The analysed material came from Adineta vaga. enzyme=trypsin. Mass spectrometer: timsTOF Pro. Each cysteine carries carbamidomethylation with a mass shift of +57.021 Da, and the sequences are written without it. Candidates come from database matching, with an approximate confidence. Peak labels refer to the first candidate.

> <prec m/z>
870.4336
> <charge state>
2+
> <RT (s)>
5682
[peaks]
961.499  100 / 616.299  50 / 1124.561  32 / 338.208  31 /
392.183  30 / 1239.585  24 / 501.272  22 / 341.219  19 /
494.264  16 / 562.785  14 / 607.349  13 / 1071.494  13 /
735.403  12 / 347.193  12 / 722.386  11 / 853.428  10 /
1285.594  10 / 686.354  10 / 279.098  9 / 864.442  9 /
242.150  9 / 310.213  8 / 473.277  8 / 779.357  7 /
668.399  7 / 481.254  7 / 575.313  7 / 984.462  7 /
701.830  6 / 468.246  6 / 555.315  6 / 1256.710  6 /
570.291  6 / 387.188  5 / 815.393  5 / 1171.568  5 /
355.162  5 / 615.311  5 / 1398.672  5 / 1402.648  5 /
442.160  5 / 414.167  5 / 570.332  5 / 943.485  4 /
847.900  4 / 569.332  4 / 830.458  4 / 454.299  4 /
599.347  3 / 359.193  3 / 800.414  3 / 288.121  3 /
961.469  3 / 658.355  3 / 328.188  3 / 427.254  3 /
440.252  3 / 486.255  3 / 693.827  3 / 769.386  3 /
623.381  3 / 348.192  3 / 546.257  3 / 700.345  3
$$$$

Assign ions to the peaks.
961.499: y8; 616.299: b5; 1124.561: y9; 338.208: b3; 392.183: IYD internal; 1239.585: y10; 501.272: b4; 494.264: y4; 562.785: y9(2+); 607.349: y5; 735.403: y6; 347.193: y3; 686.354: PEQLFA internal; 279.098: YD internal; 864.442: y7; 310.213: a3; 473.277: a4; 779.357: b6; 481.254: y8(2+); 701.830: y11(2+); 468.246: PEQL internal; 355.162: PEQ internal; 615.311: PEQLF internal; 1402.648: y11; 442.160: YDY internal; 943.485: y8-H2O

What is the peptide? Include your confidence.
#1 [Gln->pyro-Glu]-QLIYDYPEQLFAEK [confident]
Apparently also in the isolation window: IQVIDVSMMFSEAIR, charge 2, m/z 869.95; its peaks: 242.150: b2; 341.219: b3; 454.299: b4; 569.332: b5; 575.313: y5; 668.399: b6; 722.386: y6; 853.428: y7; 984.462: y8; 1071.494: y9; 1285.594: y11; 1398.672: y12